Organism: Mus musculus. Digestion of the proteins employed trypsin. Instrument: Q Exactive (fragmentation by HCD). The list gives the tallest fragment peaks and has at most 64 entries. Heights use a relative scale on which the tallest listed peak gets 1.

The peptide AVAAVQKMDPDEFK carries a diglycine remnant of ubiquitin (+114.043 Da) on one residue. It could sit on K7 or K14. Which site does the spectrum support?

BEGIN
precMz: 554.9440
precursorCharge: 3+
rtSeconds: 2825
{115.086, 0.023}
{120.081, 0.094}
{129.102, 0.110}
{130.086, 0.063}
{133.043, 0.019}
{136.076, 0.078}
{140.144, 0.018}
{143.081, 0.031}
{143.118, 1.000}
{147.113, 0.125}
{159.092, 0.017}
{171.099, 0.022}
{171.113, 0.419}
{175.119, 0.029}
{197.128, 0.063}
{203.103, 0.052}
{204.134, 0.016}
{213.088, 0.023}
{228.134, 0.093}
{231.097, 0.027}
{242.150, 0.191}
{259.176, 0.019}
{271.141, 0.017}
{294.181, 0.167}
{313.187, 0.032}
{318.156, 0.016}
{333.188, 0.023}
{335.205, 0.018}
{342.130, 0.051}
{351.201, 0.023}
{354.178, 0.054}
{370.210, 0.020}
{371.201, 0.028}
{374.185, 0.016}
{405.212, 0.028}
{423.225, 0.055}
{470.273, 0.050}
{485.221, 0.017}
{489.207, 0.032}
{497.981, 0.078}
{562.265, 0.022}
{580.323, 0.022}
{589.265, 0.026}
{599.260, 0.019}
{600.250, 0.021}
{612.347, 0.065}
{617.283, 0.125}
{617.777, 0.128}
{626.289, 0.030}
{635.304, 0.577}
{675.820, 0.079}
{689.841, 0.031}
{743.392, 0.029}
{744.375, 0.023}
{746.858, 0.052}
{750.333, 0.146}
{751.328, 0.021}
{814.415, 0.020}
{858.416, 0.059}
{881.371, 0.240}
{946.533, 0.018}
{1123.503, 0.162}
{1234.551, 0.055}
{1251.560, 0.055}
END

Ion(s) y2 at 294.181, y5 at 635.304 and y7 at 881.371: match for K7, no match for K14. The modification is assigned to K7: AVAAVQK[+114.0429]MDPDEFK.

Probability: 99%
Peak assignments: 147.113 -> y1 | 294.181 -> y2 | 423.225 -> y3 | 635.304 -> y5 | 318.156 -> y5++ | 750.333 -> y6 | 881.371 -> y7 | 1123.503 -> y8 | 1251.560 -> y9 | 626.289 -> y9++ | 675.820 -> y10++ | 746.858 -> y12++ | 171.113 -> b2 | 242.150 -> b3 | 313.187 -> b4 | 129.102 -> y1-H2O | 130.086 -> y1-NH3 | 405.212 -> y3-H2O | 1234.551 -> y9-NH3 | 617.777 -> y9-NH3++ | 143.118 -> a2 | 115.086 -> int. AA-CO | 143.081 -> int. AA | 213.088 -> int. DP | 228.134 -> int. VQ | 342.130 -> int. PDE | 370.210 -> int. AAVQ | 371.201 -> int. QK[+114.0429] | 374.185 -> int. K[+114.0429]M | 470.273 -> int. VQK[+114.0429] | 120.081 -> immonium F